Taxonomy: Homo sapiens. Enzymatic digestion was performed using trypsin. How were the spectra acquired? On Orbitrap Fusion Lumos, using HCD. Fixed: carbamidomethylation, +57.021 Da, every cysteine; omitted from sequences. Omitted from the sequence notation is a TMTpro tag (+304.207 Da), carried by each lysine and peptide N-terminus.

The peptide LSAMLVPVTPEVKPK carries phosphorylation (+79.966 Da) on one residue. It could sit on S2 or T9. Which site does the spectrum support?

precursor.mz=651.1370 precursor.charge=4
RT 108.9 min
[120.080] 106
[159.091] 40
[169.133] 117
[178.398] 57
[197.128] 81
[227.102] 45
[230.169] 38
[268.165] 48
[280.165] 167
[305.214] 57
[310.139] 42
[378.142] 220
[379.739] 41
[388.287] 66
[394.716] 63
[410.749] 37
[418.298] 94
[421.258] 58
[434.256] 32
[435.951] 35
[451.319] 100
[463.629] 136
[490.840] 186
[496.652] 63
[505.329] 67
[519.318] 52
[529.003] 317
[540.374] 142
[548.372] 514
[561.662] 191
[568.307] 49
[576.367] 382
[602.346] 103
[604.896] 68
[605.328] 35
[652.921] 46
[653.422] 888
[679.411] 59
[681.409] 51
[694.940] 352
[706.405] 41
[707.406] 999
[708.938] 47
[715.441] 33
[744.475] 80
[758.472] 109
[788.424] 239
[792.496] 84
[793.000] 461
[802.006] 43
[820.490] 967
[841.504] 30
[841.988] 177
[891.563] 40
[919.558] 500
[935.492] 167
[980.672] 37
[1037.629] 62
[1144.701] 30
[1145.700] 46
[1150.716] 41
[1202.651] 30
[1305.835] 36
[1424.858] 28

On the basis of b4+ at 707.406, b5+ at 820.490 and b6+ at 919.558, the site that fits is T9, not S2. The modification lies on T9, hence LSAMLVPVT[Phospho]PEVKPK.

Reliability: 99%
Explained peaks:
ion	m/z
y1+	451.319
y2+	548.372
y3+	980.672
y3++	490.840
y4++	540.374
y5++	604.896
y6+	1305.835
y6++	653.422
y6+++	435.951
y9++	841.988
y9+++	561.662
b1+	418.298
b2+	505.329
b3+	576.367
b4+	707.406
b5+	820.490
b6+	919.558
y7-H3PO4++	694.940
y8-H3PO4++	744.475
y9-H3PO4++	793.000
a4+	679.411
a5+	792.496
a6+	891.563
internal VP-CO	169.133
internal VP	197.128
internal PE	227.102
internal PVT[Phospho]	378.142
internal PEVK	758.472
whole tag	305.214